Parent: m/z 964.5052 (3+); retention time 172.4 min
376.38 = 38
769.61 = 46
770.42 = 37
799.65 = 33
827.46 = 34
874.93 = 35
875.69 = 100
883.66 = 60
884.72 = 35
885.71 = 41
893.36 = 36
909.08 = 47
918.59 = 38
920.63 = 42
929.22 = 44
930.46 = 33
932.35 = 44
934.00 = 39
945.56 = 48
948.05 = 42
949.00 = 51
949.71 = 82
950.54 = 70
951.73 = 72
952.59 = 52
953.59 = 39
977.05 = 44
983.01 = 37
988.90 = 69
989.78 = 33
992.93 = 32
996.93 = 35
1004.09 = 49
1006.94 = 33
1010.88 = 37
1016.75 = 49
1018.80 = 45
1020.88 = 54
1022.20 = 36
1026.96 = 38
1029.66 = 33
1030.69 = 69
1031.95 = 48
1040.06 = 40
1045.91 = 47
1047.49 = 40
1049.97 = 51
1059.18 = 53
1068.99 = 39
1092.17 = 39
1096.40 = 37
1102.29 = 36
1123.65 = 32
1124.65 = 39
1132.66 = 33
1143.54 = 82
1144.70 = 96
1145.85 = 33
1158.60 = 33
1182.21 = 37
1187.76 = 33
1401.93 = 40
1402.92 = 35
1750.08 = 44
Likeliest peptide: [TMT6plex]-LSPIENFLPLHYDYLQFAYYR (0.90)
Molecular formula: C138[13C]4H200N29[15N]O35
Calculated mass: 2890.4897 Da
Backbone bonds with an ion: 7 of 20
Taxon: Homo sapiens
Observed mass: 2890.494 Da
Order not fixed by the main ion series: L1-E5, P9-H11, Y14-R21
Fragment ions: 1123.65 is y8 | 1401.93 is y10 | 874.93 is y13(2+) | 769.61 is b5 | 883.66 is b6 | 1030.69 is b7 | 827.46 is b12(2+) | 884.72 is b6+i | 1402.92 is y10+i

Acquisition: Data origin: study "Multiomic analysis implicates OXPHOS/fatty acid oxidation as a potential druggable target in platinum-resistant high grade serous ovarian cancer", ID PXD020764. Taxon: Homo sapiens. Recorded for this sample: material: cells; health: high grade serous ovarian cancer; extract: acetyl-lysine peptide enrichment (acetylome); multiplexed conditions: cell line pairs (platinum-sensitive and resistant), carboplatin 8 h, 24 h or vehicle, plus bridge channel. Digest: trypsin. Instrument = Orbitrap Fusion; fragmentation = CID. Fragment m/z values are accurate only to about 0.5.